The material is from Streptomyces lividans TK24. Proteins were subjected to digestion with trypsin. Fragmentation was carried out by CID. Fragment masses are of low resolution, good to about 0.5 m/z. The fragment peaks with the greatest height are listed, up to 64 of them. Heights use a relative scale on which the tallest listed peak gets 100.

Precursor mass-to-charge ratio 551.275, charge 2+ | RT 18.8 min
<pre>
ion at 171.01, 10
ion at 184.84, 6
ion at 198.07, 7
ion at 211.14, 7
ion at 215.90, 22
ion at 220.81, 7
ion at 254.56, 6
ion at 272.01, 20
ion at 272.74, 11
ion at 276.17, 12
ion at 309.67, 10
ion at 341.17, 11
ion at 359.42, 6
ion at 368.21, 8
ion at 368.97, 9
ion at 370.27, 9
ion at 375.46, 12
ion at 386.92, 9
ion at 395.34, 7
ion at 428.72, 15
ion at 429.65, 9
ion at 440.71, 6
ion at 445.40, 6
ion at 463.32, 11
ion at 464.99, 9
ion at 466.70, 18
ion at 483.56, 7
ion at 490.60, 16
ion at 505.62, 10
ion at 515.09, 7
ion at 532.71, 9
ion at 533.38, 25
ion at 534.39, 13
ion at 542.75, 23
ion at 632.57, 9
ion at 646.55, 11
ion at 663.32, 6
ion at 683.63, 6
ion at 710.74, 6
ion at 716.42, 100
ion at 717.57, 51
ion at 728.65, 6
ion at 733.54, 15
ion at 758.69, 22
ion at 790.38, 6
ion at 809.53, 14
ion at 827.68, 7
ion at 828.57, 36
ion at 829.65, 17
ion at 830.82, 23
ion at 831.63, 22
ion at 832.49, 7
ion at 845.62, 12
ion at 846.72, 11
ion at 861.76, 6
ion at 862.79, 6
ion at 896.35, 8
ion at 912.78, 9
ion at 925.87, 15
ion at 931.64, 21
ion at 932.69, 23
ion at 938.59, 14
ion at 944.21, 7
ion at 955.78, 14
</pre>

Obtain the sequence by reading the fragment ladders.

From precursor m/z 551.275 and charge 2+, the neutral mass comes to 1100.535 Da.

y-ion ladder, read starting at the C-terminus, from H2O plus a proton (19.018):
y2 276.17: +257.15 = a mass that would fit A + W, or C(+57.02) + P, or E + K/Q, or R + T
y3 375.46: +99.29 = V
y4 490.60: +115.14 = D
y6 716.42: +225.82 = a mass that would fit E + P, or L/I + L/I
y7 830.82: +114.40 = N
y8 931.64: +100.82 = T
Taking the last y ion from MH+ leaves 169.90 = a mass that would fit A + V, or G + L/I

The b-ion series, read from the N-terminus, with a start of 1.007 (one proton):
b ion 483.56: +482.55 = a gap that this step does not resolve
b ion 955.78: +472.22 = a gap that this step does not resolve
MH+ less water exceeds the last b ion by 127.75, corresponding to K/Q

b 483.56 plus y 716.42 differs from the neutral mass plus two protons by 97.43 = P
b 483.56 plus y 490.60 differs from the neutral mass plus two protons by 128.39 = E
b 955.78 plus y 276.17 differs from the neutral mass plus two protons by 129.40 = E

What the steps support is (169.90 Da)TNPEDVE(K/Q); they leave the rest open.

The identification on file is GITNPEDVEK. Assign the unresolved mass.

The gap of 169.90 is GI, calculated 170.106.
Calculated mass 1100.535 Da; observed 1100.535 Da.

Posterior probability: 99%
Peak identities: 276.17 [y2]; 375.46 [y3]; 490.60 [y4]; 716.42 [y6]; 830.82 [y7]; 931.64 [y8]; 466.70 [y8(2+)]; 483.56 [b5]; 955.78 [b9]; 368.21 [b4-H2O]; 809.53 [b8-NH3]; 938.59 [b9-NH3]; 542.75 [parent-H2O(2+)]; 717.57 [y6 iso1]